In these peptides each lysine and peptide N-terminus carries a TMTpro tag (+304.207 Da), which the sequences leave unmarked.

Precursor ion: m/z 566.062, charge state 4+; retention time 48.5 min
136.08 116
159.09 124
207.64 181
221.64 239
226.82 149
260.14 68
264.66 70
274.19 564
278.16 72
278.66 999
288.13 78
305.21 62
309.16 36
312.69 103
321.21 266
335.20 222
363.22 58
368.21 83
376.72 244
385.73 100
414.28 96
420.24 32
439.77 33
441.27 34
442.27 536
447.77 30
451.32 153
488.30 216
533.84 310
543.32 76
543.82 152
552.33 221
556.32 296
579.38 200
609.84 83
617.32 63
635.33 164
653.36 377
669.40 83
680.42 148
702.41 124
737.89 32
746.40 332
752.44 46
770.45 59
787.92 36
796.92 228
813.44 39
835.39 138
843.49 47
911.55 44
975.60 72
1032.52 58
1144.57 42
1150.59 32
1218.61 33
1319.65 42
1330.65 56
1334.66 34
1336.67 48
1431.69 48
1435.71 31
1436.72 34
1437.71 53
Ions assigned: 274.19 [y2 +VR]; 439.77 [y5^2 +GKD]; 488.30 [y6^2 +P]; 552.33 [y7^2 +Q]; 609.84 [y8^2 +D]; 653.36 [y9^2 +S]; 746.40 [y10^2 +W]; 796.92 [y11^2 +T]; 442.27 [b1 +H]; 221.64 [b1^2]; 556.32 [b2 +N]; 278.66 [b2^2]; 669.40 [b3 +L]; 335.20 [b3^2]; 770.45 [b4 +T]; 385.73 [b4^2]; 543.32 [y7-H2O^2]; 543.82 [y7-NH3^2]; 737.89 [y10-NH3^2]; 787.92 [y11-H2O^2]; 752.44 [b4-H2O]; 376.72 [b4-H2O^2]; 414.28 [a1]; 260.14 [int(TW-CO)]; 288.13 [int(TW)]; 702.41 [int(PGKD)]; 159.09 [imm W]; 305.21 [intact tag]
Best hit: HNLTWSDQPGKDVR (confidence 0.99)
Mods: only the fixed ones
Formula: C87[13C]14H159N25[15N]4O29
Intensity explained: 65%
Cleavages seen: 10 of 13
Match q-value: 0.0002
Protein match: Putative solute-binding periplasmic protein of ABC transport (ssuA, Q6MJM3)
Species: Bdellovibrio bacteriovorus

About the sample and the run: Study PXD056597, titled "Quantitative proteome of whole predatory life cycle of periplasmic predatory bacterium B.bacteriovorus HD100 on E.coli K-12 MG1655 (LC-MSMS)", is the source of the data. organism=Bdellovibrio bacteriovorus HD100. Enzymatic digestion was performed using trypsin. The instrument used was Orbitrap Fusion Lumos.